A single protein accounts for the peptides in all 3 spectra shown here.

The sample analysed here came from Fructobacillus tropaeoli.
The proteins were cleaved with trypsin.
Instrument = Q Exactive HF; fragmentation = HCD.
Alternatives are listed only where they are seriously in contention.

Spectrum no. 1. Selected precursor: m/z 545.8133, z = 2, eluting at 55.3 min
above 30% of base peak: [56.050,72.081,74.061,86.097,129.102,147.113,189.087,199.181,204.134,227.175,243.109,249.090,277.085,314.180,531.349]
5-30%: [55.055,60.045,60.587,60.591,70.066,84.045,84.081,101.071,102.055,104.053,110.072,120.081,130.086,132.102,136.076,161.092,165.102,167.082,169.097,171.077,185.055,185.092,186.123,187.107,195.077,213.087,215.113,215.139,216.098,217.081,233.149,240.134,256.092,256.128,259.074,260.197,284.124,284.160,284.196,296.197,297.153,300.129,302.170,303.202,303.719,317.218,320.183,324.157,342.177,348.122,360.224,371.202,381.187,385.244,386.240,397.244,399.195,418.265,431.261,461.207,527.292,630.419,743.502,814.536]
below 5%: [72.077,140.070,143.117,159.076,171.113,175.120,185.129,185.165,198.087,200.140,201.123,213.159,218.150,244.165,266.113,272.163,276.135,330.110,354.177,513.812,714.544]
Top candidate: M[Oxidation]EALVLTGLK
Probability correct: 0.99
Fragment assignments: 72.08 immonium V | 74.06 immonium T | 84.05 immonium E-H2O | 84.08 immonium K-NH3 | 86.10 immonium L/I | 102.06 immonium E | 104.05 immonium M | 129.10 y1-H2O | 130.09 y1-NH3 | 147.11 y1 | 213.09 b2-CH4SO | 249.09 a2 | 259.07 b2-H2O | 260.20 y2 | 277.09 b2 | 284.12 b3-CH4SO | 284.20 int(ALV) | 317.22 y3 | 330.11 b3-H2O | 348.12 b3 | 385.24 int(LTGL) | 418.27 y4 | 461.21 b4 | 513.81 precursor-CH4SO++ | 531.35 y5 | 630.42 y6 | 743.50 y7 | 814.54 y8

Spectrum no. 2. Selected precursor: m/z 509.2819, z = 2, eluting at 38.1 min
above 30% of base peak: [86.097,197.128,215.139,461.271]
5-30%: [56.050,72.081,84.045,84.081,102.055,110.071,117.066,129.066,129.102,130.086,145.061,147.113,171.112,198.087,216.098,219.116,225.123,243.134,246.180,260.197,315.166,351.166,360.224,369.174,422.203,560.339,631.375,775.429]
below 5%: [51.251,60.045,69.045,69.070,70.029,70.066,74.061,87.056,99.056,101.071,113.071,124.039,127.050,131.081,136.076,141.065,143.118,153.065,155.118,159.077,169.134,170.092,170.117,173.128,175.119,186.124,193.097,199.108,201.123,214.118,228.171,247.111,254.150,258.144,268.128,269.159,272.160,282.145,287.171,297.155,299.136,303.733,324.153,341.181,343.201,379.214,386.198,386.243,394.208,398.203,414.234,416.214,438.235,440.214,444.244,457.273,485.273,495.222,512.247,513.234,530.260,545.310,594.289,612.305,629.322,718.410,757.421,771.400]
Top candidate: EIGSAVTNVK
Probability correct: 0.99
Fragment assignments: 60.05 immonium S | 72.08 immonium V | 74.06 immonium T | 84.05 immonium E-H2O | 84.08 immonium K-NH3 | 86.10 immonium L/I | 87.06 immonium N | 102.06 a1 | 117.07 int(GS-CO) | 127.05 int(GS-H2O) | 129.10 y1-H2O | 130.09 y1-NH3 | 131.08 int(SA-CO) | 141.07 int(SA-H2O) | 143.12 int(IG-CO) | 145.06 int(GS) | 147.11 y1 | 159.08 int(SA) | 171.11 int(IG) | 173.13 int(VT-CO) | 186.12 int(NV-CO) | 198.09 int(TN-H2O) | 201.12 int(VT) | 214.12 int(NV) | 215.14 a2 | 216.10 int(TN) | 225.12 b2-H2O | 228.17 y2-H2O | 243.13 b2 | 246.18 y2 | 258.14 int(IGS) | 272.16 a3 | 282.15 b3-H2O | 297.16 int(VTN-H2O) | 315.17 int(VTN) | 343.20 y3-NH3 | 360.22 y3 | 369.17 b4-H2O | 379.21 y8-H2O++ | 414.23 int(VTNV) | 440.21 b5-H2O | 444.24 y4-NH3 | 461.27 y4 | 560.34 y5 | 631.38 y6 | 718.41 y7 | 757.42 y8-H2O | 775.43 y8

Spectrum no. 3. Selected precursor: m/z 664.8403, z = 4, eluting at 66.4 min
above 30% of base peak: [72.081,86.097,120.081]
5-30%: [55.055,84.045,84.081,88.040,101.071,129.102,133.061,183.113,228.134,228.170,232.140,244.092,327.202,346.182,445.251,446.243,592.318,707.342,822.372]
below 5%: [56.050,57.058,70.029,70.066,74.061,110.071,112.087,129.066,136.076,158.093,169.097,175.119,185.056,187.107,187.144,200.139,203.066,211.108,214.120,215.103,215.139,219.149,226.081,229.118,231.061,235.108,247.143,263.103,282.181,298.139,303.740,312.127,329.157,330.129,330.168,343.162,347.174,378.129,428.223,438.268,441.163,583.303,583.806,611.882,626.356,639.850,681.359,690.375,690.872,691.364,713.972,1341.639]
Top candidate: LNVKPLM[Oxidation]SHELTLDQVDDFVNGR
Probability correct: 0.99
Fragment assignments: 70.07 immonium P | 72.08 immonium V | 74.06 immonium T | 84.05 immonium E-H2O | 84.08 immonium K-NH3 | 86.10 immonium L/I | 88.04 immonium D | 101.07 immonium Q | 110.07 immonium H | 112.09 immonium R-NH3 | 120.08 immonium F | 158.09 y1-NH3 | 175.12 y1 | 187.11 int(VD-CO) | 187.14 int(LT-CO) | 200.14 a2 | 203.07 int(DD-CO) | 211.11 b2-NH3 | 214.12 int(NV) | 215.10 int(VD) | 215.14 int(LT) | 219.15 b4-H2O++ | 228.13 b2 | 228.17 int(VK) | 229.12 int(LD) | 231.06 int(DD) | 232.14 y2 | 235.11 int(DF-CO) | 244.09 int(DQ) | 247.14 int(FV) | 263.10 int(DF) | 327.20 b3 | 329.16 y3-NH3 | 330.13 int(VDD) | 330.17 int(TLD) | 343.16 int(DQV) | 346.18 y3 | 378.13 int(DDF) | 428.22 y4-NH3 | 438.27 b4-NH3 | 445.25 y4 | 583.30 b10++ | 583.81 b10++ M+1 | 592.32 y5 | 639.85 b11++ | 681.36 b12-H2O++ | 690.38 b12++ | 690.87 b12++ M+1 | 707.34 y6 | 822.37 y7

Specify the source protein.
Threonine dehydrogenase or Mannitol dehydrogenase (Mdh) (FTRO_0013510, A0A3F3GZ18).

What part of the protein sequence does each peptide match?
MEALVLTGLK (1-10), EIGSAVTNVK (69-78), LNVKPLMSHELTLDQVDDFVNGR (300-322).

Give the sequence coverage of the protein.
Out of 338 residues, 43; that is 13%.